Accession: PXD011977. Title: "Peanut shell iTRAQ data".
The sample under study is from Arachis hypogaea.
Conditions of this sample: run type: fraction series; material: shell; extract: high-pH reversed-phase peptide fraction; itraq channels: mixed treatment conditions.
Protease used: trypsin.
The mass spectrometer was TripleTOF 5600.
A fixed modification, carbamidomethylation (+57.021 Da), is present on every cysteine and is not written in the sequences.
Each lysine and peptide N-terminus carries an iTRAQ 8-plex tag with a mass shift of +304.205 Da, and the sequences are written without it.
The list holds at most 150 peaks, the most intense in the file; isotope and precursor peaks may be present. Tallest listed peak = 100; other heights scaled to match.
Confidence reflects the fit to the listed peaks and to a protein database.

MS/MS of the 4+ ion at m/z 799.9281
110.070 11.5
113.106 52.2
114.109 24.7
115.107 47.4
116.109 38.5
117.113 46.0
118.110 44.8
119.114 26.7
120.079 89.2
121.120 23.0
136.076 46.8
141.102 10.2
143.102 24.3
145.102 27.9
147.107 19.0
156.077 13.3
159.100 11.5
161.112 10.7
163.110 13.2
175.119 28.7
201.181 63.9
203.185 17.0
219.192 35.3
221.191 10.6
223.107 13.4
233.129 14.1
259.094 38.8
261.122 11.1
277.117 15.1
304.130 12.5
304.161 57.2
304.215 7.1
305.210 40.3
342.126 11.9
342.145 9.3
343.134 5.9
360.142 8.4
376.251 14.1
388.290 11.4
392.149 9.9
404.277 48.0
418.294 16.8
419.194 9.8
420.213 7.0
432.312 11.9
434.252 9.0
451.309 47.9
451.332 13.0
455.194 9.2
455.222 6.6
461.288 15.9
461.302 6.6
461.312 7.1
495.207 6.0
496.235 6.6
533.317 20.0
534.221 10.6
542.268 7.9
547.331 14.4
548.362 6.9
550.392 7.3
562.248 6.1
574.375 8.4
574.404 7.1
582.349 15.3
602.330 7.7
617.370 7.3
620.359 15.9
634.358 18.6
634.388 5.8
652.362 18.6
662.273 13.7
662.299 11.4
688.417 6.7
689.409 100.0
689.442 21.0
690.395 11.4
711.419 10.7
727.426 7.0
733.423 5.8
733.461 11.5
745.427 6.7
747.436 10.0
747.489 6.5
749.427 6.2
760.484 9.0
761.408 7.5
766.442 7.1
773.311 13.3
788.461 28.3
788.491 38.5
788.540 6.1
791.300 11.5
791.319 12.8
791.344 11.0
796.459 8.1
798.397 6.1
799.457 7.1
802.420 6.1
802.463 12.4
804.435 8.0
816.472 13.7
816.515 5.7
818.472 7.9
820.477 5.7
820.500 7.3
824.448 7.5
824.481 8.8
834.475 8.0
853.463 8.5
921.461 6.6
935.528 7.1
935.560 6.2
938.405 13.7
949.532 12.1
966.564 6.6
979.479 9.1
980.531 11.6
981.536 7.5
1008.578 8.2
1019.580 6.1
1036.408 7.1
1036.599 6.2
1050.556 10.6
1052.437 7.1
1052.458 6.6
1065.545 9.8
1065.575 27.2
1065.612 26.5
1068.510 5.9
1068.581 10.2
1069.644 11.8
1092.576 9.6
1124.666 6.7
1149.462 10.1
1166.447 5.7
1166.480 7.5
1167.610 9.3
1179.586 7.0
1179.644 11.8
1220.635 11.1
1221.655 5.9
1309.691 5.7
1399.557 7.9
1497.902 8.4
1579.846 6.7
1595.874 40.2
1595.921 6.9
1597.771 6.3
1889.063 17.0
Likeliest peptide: VGLDVFEDEPYMKPGLSEMK, 90%
Modifications: only the fixed ones; Theoretical neutral mass: 3195.6964 Da; Bond coverage: 11 of 19; Precursor neutral mass: 3195.683 Da; Order not fixed by the main ion series: E7-E9, P10-M12, P14-E18
Ions assigned: tag reporter 113.106, tag reporter 114.109, tag reporter 115.107, tag reporter 116.109, tag reporter 117.113, tag reporter 118.110, tag reporter 119.114, tag reporter 121.120, imm Y 136.076, cleaved tag 305.210, internal DEP 342.126, b1 404.277, y1 451.309, b2 461.302, b3 574.375, y2 582.349, b4 689.409, a5 760.484, b5 788.491, b6 935.528, y7 1065.575, y8 1497.902, y11 1889.063